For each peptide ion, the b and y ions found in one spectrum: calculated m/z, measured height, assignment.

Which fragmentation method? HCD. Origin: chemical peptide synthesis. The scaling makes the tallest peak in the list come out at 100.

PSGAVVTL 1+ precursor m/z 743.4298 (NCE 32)
185.092 6 [b2]
233.150 5 [y2]
242.114 15 [b3]
313.151 93 [b4]
332.218 1 [y3]
412.219 100 [b5]
511.287 37 [b6]
612.335 9 [b7]

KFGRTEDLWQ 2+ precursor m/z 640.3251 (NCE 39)
147.076 62 [y1]
276.171 1 [b2]
333.156 10 [y2]
333.192 1 [b3]
417.709 17 [b7^2]
474.251 5 [b8^2]
489.293 4 [b4]
567.291 2 [b9^2]
719.383 5 [b6]
834.410 100 [b7]
947.495 28 [b8]
1004.480 9 [y8]
1133.574 9 [b9]
1151.548 10 [y9]

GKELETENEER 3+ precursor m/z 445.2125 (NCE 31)
175.119 34 [y1]
186.124 22 [b2]
279.150 1 [b5^2]
304.162 48 [y2]
315.166 16 [b3]
329.674 1 [b6^2]
428.250 21 [b4]
433.204 39 [y3]
547.247 100 [y4]
557.293 13 [b5]
676.290 22 [y5]
777.337 12 [y6]
787.383 1 [b7]

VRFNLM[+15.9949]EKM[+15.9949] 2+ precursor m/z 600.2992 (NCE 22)
166.053 100 [y1]
256.177 15 [b2]
294.148 29 [y2]
389.207 5 [b6^2]
403.245 4 [b3]
423.191 18 [y3]
453.729 6 [b7^2]
517.288 15 [b4]
517.776 79 [b8^2]
550.765 6 [y8^2]
570.226 14 [y4]
630.372 33 [b5]
683.310 5 [y5]
777.408 49 [b6]
906.450 92 [b7]
944.422 10 [y7]
1034.545 72 [b8]

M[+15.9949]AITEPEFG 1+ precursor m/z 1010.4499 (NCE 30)
219.080 43 [b2]
223.108 10 [y2]
332.164 83 [b3]
352.150 5 [y3]
433.212 15 [b4]
449.203 100 [y4]
562.254 16 [b5]
578.246 5 [y5]

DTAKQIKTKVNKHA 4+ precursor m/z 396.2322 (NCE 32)
217.082 24 [b2]
227.114 100 [y2]
348.711 8 [y6^2]
355.209 8 [y3]
399.235 31 [y7^2]
416.214 8 [b4]
432.270 49 [y11^3]
455.949 58 [y12^3]
463.283 30 [y8^2]
469.252 18 [y4]
489.632 13 [y13^3]
507.801 6 [b9^2]
519.825 26 [y9^2]
544.273 14 [b5]
568.320 24 [y5]
583.854 29 [y10^2]
647.901 21 [y11^2]
657.357 7 [b6]
683.420 7 [y12^2]
696.415 14 [y6]
797.463 14 [y7]
925.558 9 [y8]

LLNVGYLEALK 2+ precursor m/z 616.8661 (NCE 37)
147.113 18 [y1]
227.175 70 [b2]
260.197 18 [y2]
331.234 35 [y3]
341.218 44 [b3]
440.287 2 [b4]
460.277 30 [y4]
573.361 26 [y5]
736.424 19 [y6]
793.445 100 [y7]
892.514 28 [y8]
902.498 7 [b8]
1006.557 51 [y9]
1119.641 5 [y10]

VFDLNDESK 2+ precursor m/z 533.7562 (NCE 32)
147.113 2 [y1]
234.145 11 [y2]
247.144 13 [b2]
362.171 8 [b3]
363.187 7 [y3]
478.214 9 [y4]
484.222 2 [y8^2]
592.257 19 [y5]
705.341 27 [y6]
820.368 100 [y7]
967.437 43 [y8]

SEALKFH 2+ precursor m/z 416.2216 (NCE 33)
156.077 100 [y1]
217.082 86 [b2]
272.666 8 [y4^2]
288.119 23 [b3]
303.145 88 [y2]
308.184 14 [y5^2]
372.706 4 [y6^2]
431.240 41 [y3]
544.324 27 [y4]
615.361 49 [y5]
744.404 3 [y6]